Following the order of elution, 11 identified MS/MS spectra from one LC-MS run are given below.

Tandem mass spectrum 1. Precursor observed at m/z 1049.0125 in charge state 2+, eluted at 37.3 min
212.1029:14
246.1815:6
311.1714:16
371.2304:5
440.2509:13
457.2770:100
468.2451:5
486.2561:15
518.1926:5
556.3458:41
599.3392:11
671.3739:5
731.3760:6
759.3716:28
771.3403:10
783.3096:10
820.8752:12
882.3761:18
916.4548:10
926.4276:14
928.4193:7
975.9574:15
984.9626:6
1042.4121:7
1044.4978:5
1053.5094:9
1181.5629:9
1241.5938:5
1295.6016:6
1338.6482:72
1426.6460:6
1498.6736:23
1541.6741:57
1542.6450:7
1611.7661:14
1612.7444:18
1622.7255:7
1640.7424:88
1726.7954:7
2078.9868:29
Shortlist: {"KLEDLC(cam)PSTHNMDVPNVK": "99%"}
PTMs: carbamidomethylation on C6
Monoisotopic mass: 2096.0031 Da
Explained intensity: 90%
Bond coverage: 15 of 17
Species: Sordaria macrospora
Precursor neutral mass: 2096.010 Da
Fragment ions: 246.1815 -> y2, 457.2770 -> y4, 556.3458 -> y5, 671.3739 -> y6, 916.4548 -> y8, 1053.5094 -> y9, 1241.5938 -> y11, 1338.6482 -> y12, 1498.6736 -> y13, 1611.7661 -> y14, 1726.7954 -> y15, 928.4193 -> y16^2, 984.9626 -> y17^2, 371.2304 -> b3, 486.2561 -> b4, 599.3392 -> b5, 759.3716 -> b6, 1044.4978 -> b9, 1181.5629 -> b10, 1295.6016 -> b11, 1426.6460 -> b12, 1541.6741 -> b13, 771.3403 -> b13^2, 1640.7424 -> b14, 820.8752 -> b14^2, 926.4276 -> b16^2, 975.9574 -> b17^2, 440.2509 -> y4-NH3, 468.2451 -> b4-H2O, 1622.7255 -> b14-H2O, 731.3760 -> a6, 1612.7444 -> a14, 212.1029 -> PN internal, 311.1714 -> VPN internal, 518.1926 -> EDLC(cam) internal

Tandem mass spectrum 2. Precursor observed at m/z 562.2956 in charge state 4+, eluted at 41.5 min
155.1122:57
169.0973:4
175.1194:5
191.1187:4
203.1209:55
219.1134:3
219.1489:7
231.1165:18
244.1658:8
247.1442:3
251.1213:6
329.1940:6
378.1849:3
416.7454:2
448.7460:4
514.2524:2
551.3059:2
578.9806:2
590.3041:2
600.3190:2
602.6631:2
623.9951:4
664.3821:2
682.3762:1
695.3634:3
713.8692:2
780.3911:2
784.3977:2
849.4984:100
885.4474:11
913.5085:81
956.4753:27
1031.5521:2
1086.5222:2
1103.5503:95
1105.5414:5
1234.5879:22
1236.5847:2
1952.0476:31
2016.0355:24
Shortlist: {"VMFATNRPSTLDPALM(ox)RPGR": "90%"}
PTMs: oxidation on M16
Monoisotopic mass: 2245.1460 Da
Explained intensity: 39%
Bond coverage: 7 of 19
Species: Sordaria macrospora
Precursor neutral mass: 2245.153 Da
Fragment ions: 175.1194 -> y1, 329.1940 -> y3, 913.5085 -> y8, 713.8692 -> y13^2, 2016.0355 -> y18, 231.1165 -> b2, 378.1849 -> b3, 1105.5414 -> b10, 448.7460 -> y8-NH3^2, 1952.0476 -> y18-CH4SO, 203.1209 -> a2, 514.2524 -> PSTLD internal, 682.3762 -> PALM(ox)RP internal

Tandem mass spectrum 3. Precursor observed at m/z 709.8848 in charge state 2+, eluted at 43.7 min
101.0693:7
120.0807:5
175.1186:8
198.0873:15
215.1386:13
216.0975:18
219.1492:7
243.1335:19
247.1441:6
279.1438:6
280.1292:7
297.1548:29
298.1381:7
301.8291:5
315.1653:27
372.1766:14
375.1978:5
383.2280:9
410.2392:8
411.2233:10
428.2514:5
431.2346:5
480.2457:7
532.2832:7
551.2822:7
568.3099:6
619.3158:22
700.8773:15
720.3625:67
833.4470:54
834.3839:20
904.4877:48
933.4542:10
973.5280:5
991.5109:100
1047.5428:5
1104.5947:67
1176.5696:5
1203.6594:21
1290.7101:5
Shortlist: {"QSVLSAITSTQQR": "99%"}
PTMs: none
Monoisotopic mass: 1417.7525 Da
Explained intensity: 80%
Bond coverage: 11 of 12
Species: Sordaria macrospora
Precursor neutral mass: 1417.755 Da
Fragment ions: 175.1186 -> y1, 431.2346 -> y3, 532.2832 -> y4, 619.3158 -> y5, 720.3625 -> y6, 833.4470 -> y7, 904.4877 -> y8, 991.5109 -> y9, 1104.5947 -> y10, 1203.6594 -> y11, 1290.7101 -> y12, 216.0975 -> b2, 315.1653 -> b3, 428.2514 -> b4, 198.0873 -> b2-H2O, 297.1548 -> b3-H2O, 298.1381 -> b3-NH3, 410.2392 -> b4-H2O, 411.2233 -> b4-NH3, 568.3099 -> b6-H2O, 101.0693 -> a1, 700.8773 -> precursor-H2O^2, 215.1386 -> IT internal

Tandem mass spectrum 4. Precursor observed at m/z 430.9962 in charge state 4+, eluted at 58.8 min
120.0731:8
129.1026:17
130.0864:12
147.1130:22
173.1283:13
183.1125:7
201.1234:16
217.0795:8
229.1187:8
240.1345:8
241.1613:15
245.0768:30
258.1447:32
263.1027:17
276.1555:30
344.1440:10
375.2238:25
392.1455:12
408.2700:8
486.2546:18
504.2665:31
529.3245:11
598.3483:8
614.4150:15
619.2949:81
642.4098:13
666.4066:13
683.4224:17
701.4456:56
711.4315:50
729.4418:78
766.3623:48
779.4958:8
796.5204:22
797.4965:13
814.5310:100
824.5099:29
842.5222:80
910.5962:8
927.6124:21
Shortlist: {"RKPFSILLFDEVEK": "99%"}
PTMs: none
Monoisotopic mass: 1719.9560 Da
Explained intensity: 83%
Bond coverage: 9 of 13
Species: Sordaria macrospora
Precursor neutral mass: 1719.956 Da
Fragment ions: 147.1130 -> y1, 276.1555 -> y2, 375.2238 -> y3, 504.2665 -> y4, 619.2949 -> y5, 766.3623 -> y6, 529.3245 -> b4, 729.4418 -> b6, 842.5222 -> b7, 129.1026 -> y1-H2O, 130.0864 -> y1-NH3, 258.1447 -> y2-H2O, 486.2546 -> y4-H2O, 598.3483 -> b5-H2O, 711.4315 -> b6-H2O, 824.5099 -> b7-H2O, 701.4456 -> a6, 814.5310 -> a7, 173.1283 -> SI-CO internal, 183.1125 -> SI-H2O internal, 201.1234 -> SI internal, 229.1187 -> EV internal, 245.0768 -> DE internal, 263.1027 -> FD internal, 344.1440 -> DEV internal, 392.1455 -> FDE internal

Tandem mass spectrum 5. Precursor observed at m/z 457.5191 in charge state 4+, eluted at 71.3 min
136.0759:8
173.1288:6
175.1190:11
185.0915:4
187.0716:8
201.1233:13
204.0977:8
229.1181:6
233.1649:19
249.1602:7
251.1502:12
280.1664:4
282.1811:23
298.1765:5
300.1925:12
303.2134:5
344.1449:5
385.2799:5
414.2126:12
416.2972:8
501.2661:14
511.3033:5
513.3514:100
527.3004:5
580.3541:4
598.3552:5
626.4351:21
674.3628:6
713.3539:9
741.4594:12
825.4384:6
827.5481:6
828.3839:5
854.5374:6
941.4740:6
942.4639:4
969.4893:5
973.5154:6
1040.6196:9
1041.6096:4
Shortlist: {"FILHYIADLDIPIKR": "99%"}
PTMs: none
Monoisotopic mass: 1826.0454 Da
Explained intensity: 66%
Bond coverage: 10 of 14
Species: Sordaria macrospora
Precursor neutral mass: 1826.047 Da
Fragment ions: 175.1190 -> y1, 303.2134 -> y2, 416.2972 -> y3, 513.3514 -> y4, 626.4351 -> y5, 741.4594 -> y6, 854.5374 -> y7, 1040.6196 -> y9, 511.3033 -> b4, 674.3628 -> b5, 973.5154 -> b8, 233.1649 -> a2, 187.0716 -> AD internal, 201.1233 -> DL-CO internal, 229.1181 -> DL internal, 251.1502 -> LH internal, 344.1449 -> DLD internal, 414.2126 -> LHY internal, 527.3004 -> ILHY internal, 136.0759 -> Imm-Y

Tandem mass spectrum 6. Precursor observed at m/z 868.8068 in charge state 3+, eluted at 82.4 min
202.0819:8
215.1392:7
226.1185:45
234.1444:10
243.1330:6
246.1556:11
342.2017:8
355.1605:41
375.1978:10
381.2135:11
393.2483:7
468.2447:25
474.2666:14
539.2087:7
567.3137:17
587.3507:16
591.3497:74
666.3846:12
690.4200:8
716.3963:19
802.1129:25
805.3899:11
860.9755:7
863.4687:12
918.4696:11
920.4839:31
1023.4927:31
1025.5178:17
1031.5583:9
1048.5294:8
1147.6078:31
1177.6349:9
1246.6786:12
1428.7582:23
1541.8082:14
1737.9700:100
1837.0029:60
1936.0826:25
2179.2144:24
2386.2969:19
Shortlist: {"SNPQELVVPVIGGHSGETIVPLFSK": "90%"}
PTMs: none
Monoisotopic mass: 2603.3959 Da
Explained intensity: 65%
Bond coverage: 11 of 24
Species: Sordaria macrospora
Precursor neutral mass: 2603.399 Da
Fragment ions: 234.1444 -> y2, 381.2135 -> y3, 591.3497 -> y5, 690.4200 -> y6, 1177.6349 -> y11, 1428.7582 -> y14, 1541.8082 -> y15, 1737.9700 -> y17, 1837.0029 -> y18, 1936.0826 -> y19, 202.0819 -> b2, 393.2483 -> y7-H2O^2, 860.9755 -> y17-NH3^2, 2386.2969 -> y23-NH3, 539.2087 -> b5-NH3, 215.1392 -> TI internal, 226.1185 -> PQ internal, 243.1330 -> EL internal, 342.2017 -> ELV internal, 355.1605 -> PQE internal, 468.2447 -> PQEL internal, 567.3137 -> PQELV internal, 666.3846 -> PQELVV internal

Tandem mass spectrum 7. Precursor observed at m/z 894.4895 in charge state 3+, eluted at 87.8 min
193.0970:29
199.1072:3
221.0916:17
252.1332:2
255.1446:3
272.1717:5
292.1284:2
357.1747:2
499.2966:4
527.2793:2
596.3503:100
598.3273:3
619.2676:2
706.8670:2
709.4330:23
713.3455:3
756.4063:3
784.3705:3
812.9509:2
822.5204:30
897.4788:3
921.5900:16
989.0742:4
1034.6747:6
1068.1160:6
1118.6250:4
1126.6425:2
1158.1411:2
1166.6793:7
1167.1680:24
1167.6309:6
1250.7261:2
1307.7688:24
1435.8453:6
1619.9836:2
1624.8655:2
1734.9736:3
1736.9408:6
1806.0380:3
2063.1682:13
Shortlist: {"GYEPTASGLADALKGSEIVLIPAGVPR": "99%"}
PTMs: none
Monoisotopic mass: 2680.4436 Da
Explained intensity: 79%
Bond coverage: 15 of 26
Species: Sordaria macrospora
Precursor neutral mass: 2680.447 Da
Fragment ions: 272.1717 -> y2, 499.2966 -> y5, 596.3503 -> y6, 709.4330 -> y7, 822.5204 -> y8, 921.5900 -> y9, 1034.6747 -> y10, 1250.7261 -> y12, 1307.7688 -> y13, 1435.8453 -> y14, 1619.9836 -> y16, 1806.0380 -> y18, 2063.1682 -> y21, 1166.6793 -> y24^2, 221.0916 -> b2, 619.2676 -> b6, 255.1446 -> y2-NH3, 1158.1411 -> y24-NH3^2, 193.0970 -> a2, 199.1072 -> PT internal, 357.1747 -> PTAS internal, 527.2793 -> PTASGL internal

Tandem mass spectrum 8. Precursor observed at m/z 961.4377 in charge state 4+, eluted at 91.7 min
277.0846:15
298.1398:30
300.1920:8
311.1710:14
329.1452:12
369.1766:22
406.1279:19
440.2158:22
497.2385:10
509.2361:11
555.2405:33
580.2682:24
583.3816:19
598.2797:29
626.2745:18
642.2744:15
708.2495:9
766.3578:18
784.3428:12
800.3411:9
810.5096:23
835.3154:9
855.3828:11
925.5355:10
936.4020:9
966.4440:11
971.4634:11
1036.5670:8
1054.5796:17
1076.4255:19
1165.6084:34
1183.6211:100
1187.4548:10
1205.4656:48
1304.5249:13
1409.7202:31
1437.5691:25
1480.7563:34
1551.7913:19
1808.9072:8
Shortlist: {"LVSLGLNLDEEPEAAADAPAAAEGTPAAETGDSAM(ox)EEVD": "90%"}
PTMs: oxidation on M35
Monoisotopic mass: 3841.7211 Da
Explained intensity: 64%
Bond coverage: 11 of 38
Species: Sordaria macrospora
Precursor neutral mass: 3841.722 Da
Fragment ions: 1437.5691 -> y14, 300.1920 -> b3, 583.3816 -> b6, 810.5096 -> b8, 925.5355 -> b9, 1054.5796 -> b10, 1183.6211 -> b11, 1409.7202 -> b13, 1480.7563 -> b14, 1551.7913 -> b15, 1808.9072 -> b18, 1036.5670 -> b10-H2O, 1165.6084 -> b11-H2O, 277.0846 -> M(ox)E internal, 298.1398 -> PEA internal, 311.1710 -> APAA internal, 329.1452 -> AAAD internal, 369.1766 -> PEAA internal, 406.1279 -> M(ox)EE internal, 440.2158 -> PEAAA internal, 497.2385 -> PAAAEG internal, 555.2405 -> PEAAAD internal

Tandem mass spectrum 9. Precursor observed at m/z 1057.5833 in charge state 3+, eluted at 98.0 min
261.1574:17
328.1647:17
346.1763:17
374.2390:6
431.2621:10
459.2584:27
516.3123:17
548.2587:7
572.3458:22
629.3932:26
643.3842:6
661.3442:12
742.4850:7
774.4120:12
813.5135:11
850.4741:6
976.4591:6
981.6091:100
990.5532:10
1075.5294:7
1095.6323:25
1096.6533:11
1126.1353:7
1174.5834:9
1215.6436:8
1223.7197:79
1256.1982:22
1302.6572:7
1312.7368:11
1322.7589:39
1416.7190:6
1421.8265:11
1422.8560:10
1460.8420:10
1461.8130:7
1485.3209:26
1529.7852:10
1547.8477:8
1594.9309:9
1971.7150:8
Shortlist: {"AMPTFIIFKDGEKVGDVVGANPAAILAALNK": "90%"}
PTMs: none
Monoisotopic mass: 3169.7209 Da
Explained intensity: 68%
Bond coverage: 14 of 30
Species: Sordaria macrospora
Precursor neutral mass: 3169.728 Da
Fragment ions: 261.1574 -> y2, 374.2390 -> y3, 516.3123 -> y5, 629.3932 -> y6, 742.4850 -> y7, 813.5135 -> y8, 981.6091 -> y10, 1095.6323 -> y11, 1223.7197 -> y13, 1322.7589 -> y14, 1421.8265 -> y15, 548.2587 -> b5, 661.3442 -> b6, 774.4120 -> b7, 328.1647 -> PTF-H2O internal, 346.1763 -> PTF internal, 459.2584 -> PTFI internal, 572.3458 -> PTFII internal

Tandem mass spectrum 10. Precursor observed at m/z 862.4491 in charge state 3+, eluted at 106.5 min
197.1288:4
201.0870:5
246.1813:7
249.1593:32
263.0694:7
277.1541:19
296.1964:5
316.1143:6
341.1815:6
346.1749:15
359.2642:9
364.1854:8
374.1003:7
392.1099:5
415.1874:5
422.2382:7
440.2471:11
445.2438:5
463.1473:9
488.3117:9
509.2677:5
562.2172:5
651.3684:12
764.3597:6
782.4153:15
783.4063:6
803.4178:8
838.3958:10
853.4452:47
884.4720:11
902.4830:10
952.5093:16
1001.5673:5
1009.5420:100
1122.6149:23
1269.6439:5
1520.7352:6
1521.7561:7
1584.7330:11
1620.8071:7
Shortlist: {"IYSVSGPVVVAEDM(ox)IGVAMYELVK": "99%"}
PTMs: oxidation on M14
Monoisotopic mass: 2584.3168 Da
Explained intensity: 83%
Bond coverage: 15 of 23
Species: Sordaria macrospora
Precursor neutral mass: 2584.325 Da
Fragment ions: 246.1813 -> y2, 359.2642 -> y3, 488.3117 -> y4, 651.3684 -> y5, 782.4153 -> y6, 853.4452 -> y7, 952.5093 -> y8, 1009.5420 -> y9, 1122.6149 -> y10, 1269.6439 -> y11, 277.1541 -> b2, 364.1854 -> b3, 803.4178 -> b8, 902.4830 -> b9, 1001.5673 -> b10, 346.1749 -> b3-H2O, 445.2438 -> b4-H2O, 884.4720 -> b9-H2O, 249.1593 -> a2, 197.1288 -> PV internal, 201.0870 -> AE internal, 263.0694 -> DM(ox) internal, 296.1964 -> PVV internal, 316.1143 -> AED internal, 341.1815 -> VSGP internal, 374.1003 -> EDM(ox)-H2O internal, 392.1099 -> EDM(ox) internal, 463.1473 -> AEDM(ox) internal

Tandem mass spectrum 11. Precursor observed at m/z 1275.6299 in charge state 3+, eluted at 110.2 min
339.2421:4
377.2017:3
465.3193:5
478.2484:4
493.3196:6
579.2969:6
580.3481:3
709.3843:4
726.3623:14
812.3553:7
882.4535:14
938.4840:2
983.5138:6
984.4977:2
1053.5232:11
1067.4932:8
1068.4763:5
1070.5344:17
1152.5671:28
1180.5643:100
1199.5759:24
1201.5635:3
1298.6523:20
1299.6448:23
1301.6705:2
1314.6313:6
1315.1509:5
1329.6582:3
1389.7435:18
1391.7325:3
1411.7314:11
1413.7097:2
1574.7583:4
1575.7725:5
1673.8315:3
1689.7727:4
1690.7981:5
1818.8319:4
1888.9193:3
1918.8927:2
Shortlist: {"VKFYTERDPSAIPWSETGADYIVESTGVFTTTEK": "90%"}
PTMs: none
Monoisotopic mass: 3823.8469 Da
Explained intensity: 37%
Bond coverage: 10 of 33
Species: Sordaria macrospora
Precursor neutral mass: 3823.868 Da
Fragment ions: 377.2017 -> y3, 478.2484 -> y4, 579.2969 -> y5, 726.3623 -> y6, 882.4535 -> y8, 983.5138 -> y9, 1070.5344 -> y10, 1199.5759 -> y11, 1298.6523 -> y12, 1411.7314 -> y13, 1673.8315 -> b14-NH3, 1888.9193 -> b16-H2O, 1299.6448 -> y12 M+1

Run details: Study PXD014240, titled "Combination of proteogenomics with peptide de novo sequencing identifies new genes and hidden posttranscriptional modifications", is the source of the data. The sample under study is from Sordaria macrospora. Digestion was done with trypsin.